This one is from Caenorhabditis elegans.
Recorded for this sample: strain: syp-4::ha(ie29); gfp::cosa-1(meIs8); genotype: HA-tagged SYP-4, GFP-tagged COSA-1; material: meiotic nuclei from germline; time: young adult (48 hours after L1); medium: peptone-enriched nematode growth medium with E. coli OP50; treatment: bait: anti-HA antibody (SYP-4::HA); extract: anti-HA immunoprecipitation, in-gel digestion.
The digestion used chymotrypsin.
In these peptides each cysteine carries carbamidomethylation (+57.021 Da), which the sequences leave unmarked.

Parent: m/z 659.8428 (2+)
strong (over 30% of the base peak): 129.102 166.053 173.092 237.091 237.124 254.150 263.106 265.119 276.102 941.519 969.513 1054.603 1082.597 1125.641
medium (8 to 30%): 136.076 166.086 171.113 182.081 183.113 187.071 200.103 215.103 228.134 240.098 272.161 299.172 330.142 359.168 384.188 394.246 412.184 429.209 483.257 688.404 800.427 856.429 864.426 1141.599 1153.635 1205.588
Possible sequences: {"IGGNLTREGAIAM(ox)": 0.98}
Modifications: oxidation on M13
Monoisotopic mass: 1317.6711 Da
Mass error: -0.0 ppm
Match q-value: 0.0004
From protein: MYG1 protein C27H6.8 (C27H6.8, O17606)
Protein positions: 308-320
Protein's organism: Caenorhabditis elegans
Neutral mass: 1317.671 Da
Termini: one end was not made by the enzyme
Peak identities:
| m/z | ion |
|---|---|
| 166.053 | y1 |
| 237.091 | y2 |
| 864.426 | y8 |
| 1205.588 | y12 |
| 171.113 | b2 |
| 228.134 | b3 |
| 969.513 | b10 |
| 1082.597 | b11 |
| 1153.635 | b12 |
| 173.092 | y2-CH4SO |
| 800.427 | y8-CH4SO |
| 1141.599 | y12-CH4SO |
| 941.519 | a10 |
| 1054.603 | a11 |
| 1125.641 | a12 |